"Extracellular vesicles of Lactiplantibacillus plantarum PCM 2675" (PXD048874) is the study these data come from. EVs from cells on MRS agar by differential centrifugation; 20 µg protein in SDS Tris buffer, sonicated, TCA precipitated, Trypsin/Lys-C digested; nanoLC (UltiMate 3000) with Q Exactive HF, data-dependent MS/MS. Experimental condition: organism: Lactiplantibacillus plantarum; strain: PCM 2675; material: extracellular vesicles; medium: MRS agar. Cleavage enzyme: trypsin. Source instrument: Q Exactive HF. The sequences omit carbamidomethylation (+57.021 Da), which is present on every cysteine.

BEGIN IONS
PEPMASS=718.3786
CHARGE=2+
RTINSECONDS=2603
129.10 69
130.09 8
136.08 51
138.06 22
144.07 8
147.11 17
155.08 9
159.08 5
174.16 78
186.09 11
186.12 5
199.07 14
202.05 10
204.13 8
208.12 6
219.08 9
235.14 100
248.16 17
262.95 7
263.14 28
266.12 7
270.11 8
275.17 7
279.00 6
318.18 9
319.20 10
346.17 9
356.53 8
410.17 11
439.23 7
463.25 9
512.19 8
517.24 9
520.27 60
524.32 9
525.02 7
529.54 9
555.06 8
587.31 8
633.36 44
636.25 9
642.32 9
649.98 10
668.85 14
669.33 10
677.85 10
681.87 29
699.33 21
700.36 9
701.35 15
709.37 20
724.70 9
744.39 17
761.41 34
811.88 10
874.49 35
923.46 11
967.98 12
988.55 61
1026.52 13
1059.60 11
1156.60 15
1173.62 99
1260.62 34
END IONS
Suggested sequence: YVGQNLQIGGSATK
Chance of being right: 99%
Modifications: none
Elemental formula: C62H102N18O21
Calculated monoisotopic mass: 1434.7467 Da
Precursor error: -2.8 ppm
Matched intensity: 57%
Cleavages seen: 10 of 13
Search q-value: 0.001
Peptide ends: one end was not made by the enzyme
Order not shown by the fragments: Y1-V2, G3-Q4, G10-S11
Peak annotations: y1 (147.11) | y2 (248.16) | y3 (319.20) | y5 (463.25) | y6 (520.27) | y7 (633.36) | y8 (761.41) | y9 (874.49) | y10 (988.55) | y12 (1173.62) | y12^2 (587.31) | b2 (263.14) | y1-18 (129.10) | y1-17 (130.09) | y8-17 (744.39) | y12-17 (1156.60) | a2 (235.14) | prec-18^2 (709.37) | internal SA (159.08) | internal GQ (186.09) | imm Y (136.08)